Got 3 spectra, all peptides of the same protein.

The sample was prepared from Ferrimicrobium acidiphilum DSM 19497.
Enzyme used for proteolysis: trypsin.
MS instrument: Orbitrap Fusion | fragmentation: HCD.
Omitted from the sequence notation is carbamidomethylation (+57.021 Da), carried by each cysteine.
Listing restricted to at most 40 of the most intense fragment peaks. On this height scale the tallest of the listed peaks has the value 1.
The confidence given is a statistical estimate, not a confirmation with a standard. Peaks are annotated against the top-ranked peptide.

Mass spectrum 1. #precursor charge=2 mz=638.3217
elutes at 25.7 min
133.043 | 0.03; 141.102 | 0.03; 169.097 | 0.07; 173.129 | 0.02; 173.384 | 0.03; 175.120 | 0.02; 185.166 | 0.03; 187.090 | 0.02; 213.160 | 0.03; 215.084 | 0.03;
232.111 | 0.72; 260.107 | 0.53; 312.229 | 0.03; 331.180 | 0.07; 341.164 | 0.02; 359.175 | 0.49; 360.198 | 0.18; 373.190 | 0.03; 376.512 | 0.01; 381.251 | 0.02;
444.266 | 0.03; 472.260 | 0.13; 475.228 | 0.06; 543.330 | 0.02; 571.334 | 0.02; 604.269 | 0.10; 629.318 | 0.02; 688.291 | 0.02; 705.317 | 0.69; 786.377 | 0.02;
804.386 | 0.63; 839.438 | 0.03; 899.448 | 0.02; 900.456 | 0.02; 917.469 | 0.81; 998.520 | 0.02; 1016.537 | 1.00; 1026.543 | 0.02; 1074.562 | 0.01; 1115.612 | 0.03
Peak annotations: 175.120 [y1] | 360.198 [y3] | 475.228 [y4] | 604.269 [y5] | 705.317 [y6] | 804.386 [y7] | 917.469 [y8] | 1016.537 [y9] | 1115.612 [y10] | 260.107 [b2] | 359.175 [b3] | 472.260 [b4] | 688.291 [y6-NH3] | 786.377 [y7-H2O] | 998.520 [y9-H2O] | 341.164 [b3-H2O] | 133.043 [a1] | 232.111 [a2] | 331.180 [a3] | 444.266 [a4] | 629.318 [p-H2O++] | 185.166 [internal-VL-CO] | 213.160 [internal-VL] | 312.229 [internal-VVL]
ID: CVVLVTEDGQR (99%)

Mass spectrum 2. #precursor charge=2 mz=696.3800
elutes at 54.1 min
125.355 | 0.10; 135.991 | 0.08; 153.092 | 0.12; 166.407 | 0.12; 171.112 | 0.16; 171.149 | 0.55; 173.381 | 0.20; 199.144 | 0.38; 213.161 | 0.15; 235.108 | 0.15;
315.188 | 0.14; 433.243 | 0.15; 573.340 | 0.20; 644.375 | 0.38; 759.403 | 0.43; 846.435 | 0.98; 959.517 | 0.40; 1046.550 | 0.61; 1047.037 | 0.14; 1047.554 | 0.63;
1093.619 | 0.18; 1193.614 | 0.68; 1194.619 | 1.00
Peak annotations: 573.340 [y5] | 644.375 [y6] | 759.403 [y7] | 846.435 [y8] | 959.517 [y9] | 1046.550 [y10] | 1193.614 [y11] | 199.144 [b2] | 433.243 [b4] | 171.149 [a2] | 171.112 [internal-GL] | 213.161 [internal-LV] | 235.108 [internal-FS] | 1047.554 [y10 isotope] | 1194.619 [y11 isotope]
ID: VVFSLSDAGLVER (99%)

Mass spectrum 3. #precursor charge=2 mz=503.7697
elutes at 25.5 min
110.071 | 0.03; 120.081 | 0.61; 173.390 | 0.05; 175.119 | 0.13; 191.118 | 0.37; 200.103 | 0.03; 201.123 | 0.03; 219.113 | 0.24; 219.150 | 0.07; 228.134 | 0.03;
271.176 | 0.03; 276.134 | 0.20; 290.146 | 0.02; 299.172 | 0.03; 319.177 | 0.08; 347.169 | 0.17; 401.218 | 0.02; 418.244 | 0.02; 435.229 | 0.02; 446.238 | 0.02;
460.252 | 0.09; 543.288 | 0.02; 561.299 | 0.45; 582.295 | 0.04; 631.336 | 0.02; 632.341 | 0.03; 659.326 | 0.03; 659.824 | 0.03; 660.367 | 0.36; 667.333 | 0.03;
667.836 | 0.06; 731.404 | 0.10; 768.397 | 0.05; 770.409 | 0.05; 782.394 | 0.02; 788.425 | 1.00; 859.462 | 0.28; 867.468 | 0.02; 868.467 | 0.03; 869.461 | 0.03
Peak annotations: 175.119 [y1] | 290.146 [y2] | 460.252 [y4] | 561.299 [y5] | 731.404 [y7] | 788.425 [y8] | 859.462 [y9] | 219.113 [b2] | 276.134 [b3] | 347.169 [b4] | 446.238 [b5] | 660.367 [b7] | 543.288 [y5-H2O] | 770.409 [y8-H2O] | 191.118 [a2] | 319.177 [a4] | 418.244 [a5] | 200.103 [internal-AGA] | 201.123 [internal-VT] | 228.134 [internal-GAV] | 299.172 [internal-AGAV] | 120.081 [imm F]
ID: FAGAVTLGDR (99%)

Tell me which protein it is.
Putative sugar kinase YdjH (ydjH, A0A0D8FYT1).

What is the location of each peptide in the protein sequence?
CVVLVTEDGQR (116-126), VVFSLSDAGLVER (184-196), FAGAVTLGDR (240-249).

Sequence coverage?
34/334 residues (10%).